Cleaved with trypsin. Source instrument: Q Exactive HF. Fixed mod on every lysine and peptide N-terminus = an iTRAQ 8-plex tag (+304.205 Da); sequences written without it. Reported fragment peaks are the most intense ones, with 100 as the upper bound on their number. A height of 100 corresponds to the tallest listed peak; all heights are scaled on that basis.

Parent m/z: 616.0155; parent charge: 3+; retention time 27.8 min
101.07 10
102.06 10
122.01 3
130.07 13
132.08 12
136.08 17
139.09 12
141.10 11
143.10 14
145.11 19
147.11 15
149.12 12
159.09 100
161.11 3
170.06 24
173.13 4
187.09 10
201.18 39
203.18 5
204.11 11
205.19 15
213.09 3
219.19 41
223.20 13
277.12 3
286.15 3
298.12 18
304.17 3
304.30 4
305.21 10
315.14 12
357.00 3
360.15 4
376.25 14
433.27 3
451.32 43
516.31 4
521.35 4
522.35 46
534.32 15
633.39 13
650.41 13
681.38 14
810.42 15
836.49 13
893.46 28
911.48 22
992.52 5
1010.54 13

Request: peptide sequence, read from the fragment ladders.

Since the precursor at m/z 616.0155 has charge 3+, its neutral mass is 1845.025 Da.

Series: y; read from: C-terminus; start: water plus a proton (19.018):
y1 451.32: +432.30 = K(+304.21)
y2 522.35: +71.03 = A
y3 650.41: +128.06 = Q
y4 836.49: +186.08 = W
MH+ exceeds the last y ion by 1009.54, corresponding to a stretch of undetermined residues

b ions read from the N-terminal end; the starting point is a proton (1.007):
b1 376.25: +375.24 = A with the terminal +304.21
b2 433.27: +57.02 = G
b3 534.32: +101.05 = T
b4 681.38: +147.06 = F
b5 810.42: +129.04 = E
b6 911.48: +101.06 = T
b7 1010.54: +99.06 = V

Peptide: AGTFETVWQAK | calculated mass: 1845.025 Da.

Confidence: 0.99
Labelled peaks: 101.07: Q immonium; 102.06: E immonium; 159.09: W immonium; 277.12: internal FE; 286.15: internal VW; 305.21: cleaved tag; 315.14: internal WQ; 376.25: b1; 433.27: b2; 451.32: y1; 516.31: b3-H2O; 522.35: y2; 534.32: b3; 633.39: y3-NH3; 650.41: y3; 681.38: b4; 810.42: b5; 836.49: y4; 893.46: b6-H2O; 911.48: b6; 992.52: b7-H2O; 1010.54: b7